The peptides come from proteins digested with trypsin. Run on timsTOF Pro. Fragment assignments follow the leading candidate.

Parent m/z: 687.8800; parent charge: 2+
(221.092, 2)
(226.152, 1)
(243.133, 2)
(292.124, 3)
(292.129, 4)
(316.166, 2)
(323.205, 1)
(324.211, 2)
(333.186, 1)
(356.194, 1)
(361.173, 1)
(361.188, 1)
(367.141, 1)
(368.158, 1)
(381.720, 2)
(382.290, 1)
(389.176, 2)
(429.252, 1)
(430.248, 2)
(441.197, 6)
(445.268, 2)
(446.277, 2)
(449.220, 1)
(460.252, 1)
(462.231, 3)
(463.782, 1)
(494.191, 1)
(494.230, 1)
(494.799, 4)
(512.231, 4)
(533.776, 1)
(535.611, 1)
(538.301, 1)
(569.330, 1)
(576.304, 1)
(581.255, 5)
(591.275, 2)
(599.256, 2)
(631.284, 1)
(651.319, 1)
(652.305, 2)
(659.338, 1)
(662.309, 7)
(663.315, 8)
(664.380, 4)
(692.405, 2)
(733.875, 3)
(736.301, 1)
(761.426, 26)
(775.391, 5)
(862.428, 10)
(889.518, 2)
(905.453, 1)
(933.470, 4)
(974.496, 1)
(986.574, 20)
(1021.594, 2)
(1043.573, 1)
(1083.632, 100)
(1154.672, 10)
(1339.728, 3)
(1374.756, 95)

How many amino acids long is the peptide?
Its length is 13 residues.

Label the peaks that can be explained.
333.186 -> y3 +GTR, 446.277 -> y4 +I, 664.380 -> y6 +AF, 761.426 -> y7 +P, 889.518 -> y8 +K, 445.268 -> y8++, 986.574 -> y9 +P, 1083.632 -> y10 +P, 1154.672 -> y11 +A, 221.092 -> b2 +GY, 292.129 -> b3 +A, 389.176 -> b4 +P, 356.194 -> b7++ +PKP, 316.166 -> y3-NH3, 429.252 -> y4-NH3, 576.304 -> y5-NH3, 569.330 -> y11-NH3++, 361.188 -> a4, 1374.756 -> precursor, 226.152 -> int(PK), 323.205 -> int(PPK)

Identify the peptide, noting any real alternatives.
GYAPPKPAFIGTR
Confidence in the match: 0.99

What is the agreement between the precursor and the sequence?
theoretical_mz=687.8801; error=-0.1 ppm.

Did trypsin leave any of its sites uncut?
The peptide contains none.